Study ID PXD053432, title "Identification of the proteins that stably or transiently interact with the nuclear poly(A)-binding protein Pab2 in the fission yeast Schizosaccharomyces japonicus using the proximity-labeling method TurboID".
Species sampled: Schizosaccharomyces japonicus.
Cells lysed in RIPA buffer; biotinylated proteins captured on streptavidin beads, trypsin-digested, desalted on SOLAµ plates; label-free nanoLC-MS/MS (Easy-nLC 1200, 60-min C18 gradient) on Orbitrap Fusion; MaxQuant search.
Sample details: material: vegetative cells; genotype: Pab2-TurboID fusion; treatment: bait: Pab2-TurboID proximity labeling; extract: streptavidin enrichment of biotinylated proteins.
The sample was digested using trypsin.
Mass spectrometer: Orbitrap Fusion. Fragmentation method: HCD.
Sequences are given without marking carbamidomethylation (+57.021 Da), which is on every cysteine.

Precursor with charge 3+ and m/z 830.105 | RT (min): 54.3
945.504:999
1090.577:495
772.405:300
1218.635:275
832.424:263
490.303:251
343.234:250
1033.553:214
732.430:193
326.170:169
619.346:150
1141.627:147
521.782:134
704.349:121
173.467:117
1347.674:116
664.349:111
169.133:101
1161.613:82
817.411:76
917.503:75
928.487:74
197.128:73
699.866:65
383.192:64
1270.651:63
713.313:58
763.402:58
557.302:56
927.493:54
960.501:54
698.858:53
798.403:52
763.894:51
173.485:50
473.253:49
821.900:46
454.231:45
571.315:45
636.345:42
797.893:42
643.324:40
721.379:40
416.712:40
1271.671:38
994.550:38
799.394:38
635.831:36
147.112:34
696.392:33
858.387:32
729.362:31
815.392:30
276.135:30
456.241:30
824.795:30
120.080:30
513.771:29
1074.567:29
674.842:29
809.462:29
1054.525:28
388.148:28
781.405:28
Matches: {"KPTETFQLPVEGAGSDVLEFPVK": "near certain"}
Mods: none | Molecular formula: C114H178N26O36 | Explained intensity: 80% | Backbone bonds with an ion: 14 of 22 | Taxon: Schizosaccharomyces japonicus | Neutral mass: 2487.293 Da
Annotated peaks: 945.504 b(8), 1090.577 y(10), 772.405 y(15) 2+, 1218.635 y(12), 832.424 b(7), 490.303 y(4), 343.234 y(3), 1033.553 y(9), 732.430 y(6), 326.170 int PVE, 619.346 y(5), 1141.627 b(10), 521.782 b(9) 2+, 1347.674 y(13), 664.349 b(12) 2+, 169.133 int PV-CO, 1161.613 y(11), 917.503 a(8), 928.487 b(8)-NH3, 197.128 int PV, 699.866 b(13) 2+, 383.192 int PVEG, 1270.651 b(11), 763.402 y(15)-H2O 2+, 927.493 b(8)-H2O, 763.894 y(15)-NH3 2+, 473.253 b(8) 2+, 454.231 int PVEGA, 571.315 b(10) 2+, 416.712 b(7) 2+, 635.831 b(11) 2+, 147.112 y(1), 815.392 b(7)-NH3, 276.135 int FQ, 456.241 b(4), 120.080 F immonium